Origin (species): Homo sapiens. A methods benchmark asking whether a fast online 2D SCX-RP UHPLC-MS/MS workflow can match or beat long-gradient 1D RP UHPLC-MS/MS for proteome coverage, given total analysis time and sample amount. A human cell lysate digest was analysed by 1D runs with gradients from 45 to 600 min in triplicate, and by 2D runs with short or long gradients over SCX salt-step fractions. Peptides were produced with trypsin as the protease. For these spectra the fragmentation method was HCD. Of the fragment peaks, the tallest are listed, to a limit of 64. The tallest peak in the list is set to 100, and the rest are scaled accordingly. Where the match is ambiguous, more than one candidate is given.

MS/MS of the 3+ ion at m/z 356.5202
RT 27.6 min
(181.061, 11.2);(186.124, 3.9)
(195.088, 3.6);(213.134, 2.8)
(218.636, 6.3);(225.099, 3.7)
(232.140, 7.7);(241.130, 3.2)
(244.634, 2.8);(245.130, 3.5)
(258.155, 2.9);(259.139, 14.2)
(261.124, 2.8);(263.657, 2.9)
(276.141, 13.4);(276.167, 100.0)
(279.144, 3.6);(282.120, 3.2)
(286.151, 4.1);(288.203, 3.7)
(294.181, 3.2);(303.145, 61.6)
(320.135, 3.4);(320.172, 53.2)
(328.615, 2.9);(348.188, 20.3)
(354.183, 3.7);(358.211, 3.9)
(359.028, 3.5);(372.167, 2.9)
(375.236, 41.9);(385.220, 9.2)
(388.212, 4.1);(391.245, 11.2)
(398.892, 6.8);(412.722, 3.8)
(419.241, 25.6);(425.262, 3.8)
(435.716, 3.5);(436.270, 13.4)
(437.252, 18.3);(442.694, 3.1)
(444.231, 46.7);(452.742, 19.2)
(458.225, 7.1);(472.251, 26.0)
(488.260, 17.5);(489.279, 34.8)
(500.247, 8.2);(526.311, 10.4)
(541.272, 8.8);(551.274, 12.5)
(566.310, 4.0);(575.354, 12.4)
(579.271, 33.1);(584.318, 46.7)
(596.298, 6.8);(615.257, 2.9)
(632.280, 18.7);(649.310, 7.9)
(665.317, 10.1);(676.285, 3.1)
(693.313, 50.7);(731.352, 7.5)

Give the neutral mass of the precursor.
The neutral mass is 1066.539 Da, from (m/z − 1.00728) × 3.

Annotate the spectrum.
- 276.167: y2 +TR
- 375.236: y3 +V
- 489.279: y4 +N
- 649.310: y5 +C(cam)
- 452.742: y7(2+) +RV
- 320.172: b2 +YR
- 419.241: b3 +V
- 579.271: b4 +C(cam)
- 693.313: b5 +N
- 258.155: y2-H2O
- 259.139: y2-NH3
- 358.211: y3-NH3
- 472.251: y4-NH3
- 632.280: y5-NH3
- 731.352: y6-NH3
- 444.231: y7-NH3(2+)
- 303.145: b2-NH3
- 676.285: b5-NH3
- 391.245: a3
- 551.274: a4
- 665.317: a5

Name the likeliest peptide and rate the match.
YRVC(cam)NVTR (0.99)

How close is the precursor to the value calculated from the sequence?
We calculate m/z 356.5187, so the error is +4.3 ppm.

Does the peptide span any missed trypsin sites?
Missed cleavage count: 1; located after R2.

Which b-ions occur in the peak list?
b2, b3, b4 and b5.